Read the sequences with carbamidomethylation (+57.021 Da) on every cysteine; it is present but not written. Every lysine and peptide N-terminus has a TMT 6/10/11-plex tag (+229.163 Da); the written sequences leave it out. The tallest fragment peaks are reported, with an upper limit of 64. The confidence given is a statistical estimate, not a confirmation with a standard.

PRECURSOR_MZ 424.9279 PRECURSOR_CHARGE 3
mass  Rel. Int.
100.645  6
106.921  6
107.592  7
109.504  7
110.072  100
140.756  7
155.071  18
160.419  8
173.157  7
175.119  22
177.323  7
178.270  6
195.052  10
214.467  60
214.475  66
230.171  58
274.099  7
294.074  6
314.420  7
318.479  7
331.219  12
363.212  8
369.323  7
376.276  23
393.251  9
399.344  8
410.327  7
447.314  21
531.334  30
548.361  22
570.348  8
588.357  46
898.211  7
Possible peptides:
1. TLSGHTAK, probability 0.99
Mods: only the fixed ones
Molecular formula: C50[13C]8H99N13[15N]2O16
Theoretical neutral mass: 1271.7603 Da
Error: +1.2 ppm
Intensity explained: 52%
Cleavages seen: 6 of 7
Order taken from the database: L2-S3
Interpreted peaks: imm. H 110.07, intact tag 230.17, b1 331.22, b5²⁺ 363.21, y1 376.28, y2 447.31, b3 531.33, y3 548.36, b4-H2O 570.35, b4 588.36

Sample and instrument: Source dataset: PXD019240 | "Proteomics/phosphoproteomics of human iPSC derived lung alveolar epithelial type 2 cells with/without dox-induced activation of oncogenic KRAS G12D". Sample source (organism): Homo sapiens. Recorded for this sample: strain: iPSC line with NKX2-1 GFP and SFTPC tdTomato reporters; material: iPSC-derived alveolar epithelial type 2 cells; genotype: doxycycline-inducible KRAS G12D in AAVS1; extract: whole proteome; tmt mix: doxycycline vs vehicle. Digestion of the proteins employed trypsin. MS instrument: Q Exactive HF-X. Where isotope peaks gave a fragment's charge, it was converted to its singly charged m/z.